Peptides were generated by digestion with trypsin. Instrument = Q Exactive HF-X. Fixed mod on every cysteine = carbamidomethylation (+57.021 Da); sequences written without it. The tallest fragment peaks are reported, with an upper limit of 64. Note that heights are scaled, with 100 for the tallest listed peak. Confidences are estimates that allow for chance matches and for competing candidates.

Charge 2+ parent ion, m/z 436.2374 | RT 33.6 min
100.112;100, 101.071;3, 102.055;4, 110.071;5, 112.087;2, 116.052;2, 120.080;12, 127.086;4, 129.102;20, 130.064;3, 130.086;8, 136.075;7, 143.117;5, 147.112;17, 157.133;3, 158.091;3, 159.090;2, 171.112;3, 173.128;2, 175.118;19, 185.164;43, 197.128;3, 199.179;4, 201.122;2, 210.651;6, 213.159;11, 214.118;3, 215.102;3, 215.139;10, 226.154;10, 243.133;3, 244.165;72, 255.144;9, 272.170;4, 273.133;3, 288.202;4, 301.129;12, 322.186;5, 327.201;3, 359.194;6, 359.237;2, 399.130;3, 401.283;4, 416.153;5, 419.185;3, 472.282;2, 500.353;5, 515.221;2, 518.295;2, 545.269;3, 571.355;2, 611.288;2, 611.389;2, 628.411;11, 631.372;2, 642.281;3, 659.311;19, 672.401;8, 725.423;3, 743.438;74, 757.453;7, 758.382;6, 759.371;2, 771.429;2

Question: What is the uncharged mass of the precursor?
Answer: 870.460 Da. Working: subtract the proton mass 1.00728 from the m/z, then multiply by 2.

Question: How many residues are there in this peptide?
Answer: The peptide has 7 residues.

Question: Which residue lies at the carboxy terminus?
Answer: Lysine [K].

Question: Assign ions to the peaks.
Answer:
129.102: y1-H2O
130.086: y1-NH3
147.112: y1
159.090: imm(W)
185.164: a2
213.159: b2
226.154: y2-H2O
244.165: y2
327.201: b3
359.194: y3
416.153: int. NWD
515.221: int. VNWD
545.269: y4
642.281: y5-NH3
659.311: y5
758.382: y6

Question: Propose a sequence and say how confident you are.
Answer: LVNWDPK [0.99]

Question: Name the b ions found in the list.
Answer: b2 and b3.

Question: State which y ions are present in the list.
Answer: y1, y2, y3, y4, y5 and y6.

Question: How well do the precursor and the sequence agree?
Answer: Calculation gives m/z 436.2373, hence an error of +0.3 ppm.

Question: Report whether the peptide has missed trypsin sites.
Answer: There are none.